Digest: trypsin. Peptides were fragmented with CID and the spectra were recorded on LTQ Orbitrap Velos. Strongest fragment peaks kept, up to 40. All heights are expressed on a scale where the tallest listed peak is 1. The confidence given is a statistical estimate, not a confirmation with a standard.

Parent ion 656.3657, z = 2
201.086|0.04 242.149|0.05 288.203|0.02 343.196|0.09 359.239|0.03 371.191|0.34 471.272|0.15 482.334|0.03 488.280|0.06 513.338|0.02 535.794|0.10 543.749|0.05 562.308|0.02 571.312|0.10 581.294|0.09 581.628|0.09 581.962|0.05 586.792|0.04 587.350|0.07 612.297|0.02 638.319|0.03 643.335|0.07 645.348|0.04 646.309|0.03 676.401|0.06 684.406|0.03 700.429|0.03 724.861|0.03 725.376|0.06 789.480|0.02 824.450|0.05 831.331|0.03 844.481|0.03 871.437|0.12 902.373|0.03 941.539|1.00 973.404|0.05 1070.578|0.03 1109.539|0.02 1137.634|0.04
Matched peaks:
288.203,y2
359.239,y3
488.280,y4
587.350,y5
700.429,y6
844.481,y8
941.539,y9
471.272,y9^2
1070.578,y10
535.794,y10^2
571.312,y11^2
242.149,b3
371.191,b4
612.297,b7
725.376,b8
824.450,b9
562.308,y11-H2O^2
343.196,a4
201.086,int. AQ[Deamidated]
Best hit: GLAQ[Deamidated]PGSLVEAIR, confident
Mods: deamidation on Q4; Elemental formula: C57H98N16O19; Bond coverage: 9 of 12; Order not fixed by the main ion series: G1-L2, G6-S7, I12-R13